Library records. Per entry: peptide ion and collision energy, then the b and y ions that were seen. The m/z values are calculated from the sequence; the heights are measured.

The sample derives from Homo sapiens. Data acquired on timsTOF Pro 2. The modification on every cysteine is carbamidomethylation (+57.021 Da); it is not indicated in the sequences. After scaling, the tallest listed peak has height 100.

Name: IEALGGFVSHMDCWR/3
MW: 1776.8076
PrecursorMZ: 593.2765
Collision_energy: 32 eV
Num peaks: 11
243.134 18 b2
314.171 73 b3
496.197 100 y7^2+
521.229 77 y3
545.732 41 y8^2+
636.256 61 y4
676.287 21 y11^2+
767.296 21 y5
832.869 57 y14^2+
991.387 84 y7
1351.567 21 y11

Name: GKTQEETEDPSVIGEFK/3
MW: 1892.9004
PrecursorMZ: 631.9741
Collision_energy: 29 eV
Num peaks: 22
294.181 55 y2
346.703 15 y6^2+
415.230 22 b4
423.224 23 y3
438.745 100 y8^2+
480.245 35 y4
496.258 22 y9^2+
509.720 34 b9^2+
544.273 41 b5
593.329 86 y5
673.315 6 b6
692.398 33 y6
774.363 30 b7
779.430 12 y7
876.483 61 y8
903.405 31 b8
991.509 19 y9
1018.432 34 b9
1120.552 6 y10
1202.517 39 b11
1221.600 21 y11
1301.586 28 b12

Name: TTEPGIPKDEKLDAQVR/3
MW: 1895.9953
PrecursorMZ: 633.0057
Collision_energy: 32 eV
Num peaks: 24
274.187 24 y2
332.145 51 b3
351.201 18 y6^2+
402.246 19 y3
429.198 34 b4
473.283 44 y4
479.769 50 y8^2+
486.219 63 b5
537.283 38 y9^2+
588.310 58 y5
599.304 18 b6
601.330 20 y10^2+
649.857 94 y11^2+
701.394 67 y6
706.399 17 y12^2+
734.910 35 y13^2+
783.436 100 y14^2+
829.489 8 y7
847.957 20 y15^2+
939.478 17 b9
958.532 17 y8
1073.559 54 y9
1201.654 17 y10
1298.706 8 y11